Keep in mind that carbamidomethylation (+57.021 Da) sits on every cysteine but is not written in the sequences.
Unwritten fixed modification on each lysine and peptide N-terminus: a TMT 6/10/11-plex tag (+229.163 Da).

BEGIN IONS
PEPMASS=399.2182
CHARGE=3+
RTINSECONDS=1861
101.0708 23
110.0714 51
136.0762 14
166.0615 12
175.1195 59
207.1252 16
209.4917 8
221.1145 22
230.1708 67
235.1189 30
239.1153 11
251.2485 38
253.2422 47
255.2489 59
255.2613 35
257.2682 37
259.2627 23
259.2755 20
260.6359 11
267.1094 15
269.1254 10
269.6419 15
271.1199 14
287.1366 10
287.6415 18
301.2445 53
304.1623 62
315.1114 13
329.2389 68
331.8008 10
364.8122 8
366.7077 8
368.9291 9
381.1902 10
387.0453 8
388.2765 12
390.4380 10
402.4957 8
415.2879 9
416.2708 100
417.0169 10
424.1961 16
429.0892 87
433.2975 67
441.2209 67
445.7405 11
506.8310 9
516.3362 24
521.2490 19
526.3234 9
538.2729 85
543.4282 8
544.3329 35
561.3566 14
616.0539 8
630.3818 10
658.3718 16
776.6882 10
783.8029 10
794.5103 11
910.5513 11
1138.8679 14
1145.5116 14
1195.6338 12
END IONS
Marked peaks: 175.12 y1 +R, 304.16 y2 +E, 441.22 y3 +H, 221.11 y3++, 538.27 y4 +P, 269.64 y4++, 329.24 b1 +V, 416.27 b2 +S, 544.33 b3 +Q, 658.37 b4 +N, 287.14 y2-NH3, 424.20 y3-NH3, 521.25 y4-NH3, 260.64 y4-H2O++, 526.32 b3-H2O, 301.24 a1, 388.28 a2, 516.34 a3, 630.38 a4, 1195.63 precursor, 207.13 int. PH-CO, 235.12 int. PH, 239.12 int. HE-CO, 267.11 int. HE, 101.07 immonium Q, 110.07 immonium H, 230.17 cleaved tag
Plausible peptides:
#1 VSQNPHER (very high)
Formula: C47[13C]4H83N16[15N]O16; Mass error: +1.6 ppm; Intensity explained: 56%; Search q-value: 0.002; Protein match: NADH dehydrogenase [ubiquinone] 1 alpha subcomplex subunit 5 (A0A3Q2D9L7); Protein's organism: Cyprinodon variegatus; Order not fixed by the main ion series: none

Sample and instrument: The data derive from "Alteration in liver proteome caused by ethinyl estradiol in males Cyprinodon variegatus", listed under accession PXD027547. Species of origin: Cyprinodon variegatus. Experimental condition: run type: fraction series; material: liver; sex: male; TMT mix: 5 ethinyl estradiol 100 ng/L pools and 5 solvent control (DMSO) pools; time: 7 days exposure. The proteins had been digested by trypsin. The instrument in this experiment was LTQ Orbitrap Elite.